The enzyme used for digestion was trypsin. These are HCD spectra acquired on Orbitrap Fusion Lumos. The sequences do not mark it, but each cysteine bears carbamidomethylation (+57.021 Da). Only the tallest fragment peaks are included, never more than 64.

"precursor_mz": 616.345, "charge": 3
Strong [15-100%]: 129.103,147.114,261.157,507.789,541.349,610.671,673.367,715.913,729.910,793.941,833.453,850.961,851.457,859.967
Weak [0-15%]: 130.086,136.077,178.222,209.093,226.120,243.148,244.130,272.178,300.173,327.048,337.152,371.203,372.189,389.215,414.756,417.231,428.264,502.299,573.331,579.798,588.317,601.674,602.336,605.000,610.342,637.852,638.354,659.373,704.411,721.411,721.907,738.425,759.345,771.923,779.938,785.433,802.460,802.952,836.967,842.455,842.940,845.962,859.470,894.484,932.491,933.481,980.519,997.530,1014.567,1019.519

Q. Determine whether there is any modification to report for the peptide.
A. Modifications to report: none.

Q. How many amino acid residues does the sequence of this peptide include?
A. It contains 16 residues.

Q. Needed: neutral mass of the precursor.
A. 1846.013 Da, which is the difference m/z − 1.00728 multiplied by 3.

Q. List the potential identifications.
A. RATVIYEGERVAIQNK, 0.99

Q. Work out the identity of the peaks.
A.
- y1-H2O+, 129.103
- y1-NH3+, 130.086
- Y immonium, 136.077
- y1+, 147.114
- y2-H2O+, 243.148
- y2-NH3+, 244.130
- y2+, 261.157
- y3-H2O+, 371.203
- y3-NH3+, 372.189
- y3+, 389.215
- y7++, 414.756
- b7++, 417.231
- b4+, 428.264
- y4+, 502.299
- y9++, 507.789
- b5+, 541.349
- y5+, 573.331
- b10-NH3++, 579.798
- b10++, 588.317
- p-H2O+++, 610.342
- p-NH3+++, 610.671
- b11++, 637.852
- b11++ isotope, 638.354
- b12++, 673.367
- b6+, 704.411
- b13++, 729.910
- b14-NH3++, 785.433
- b14++, 793.941
- b7+, 833.453
- b15-NH3++, 842.455
- y15++, 845.962
- b15++, 850.961
- b15++ isotope, 851.457
- y9+, 1014.567
- b9+, 1019.519

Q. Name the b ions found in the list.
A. b4, b5, b6, b7, b9, b10, b11, b12, b13, b14 and b15.

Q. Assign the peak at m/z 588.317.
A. The peak at m/z 588.317 is the ion b10++, which here means the first 10 residues (RATVIYEGER), charge 2+.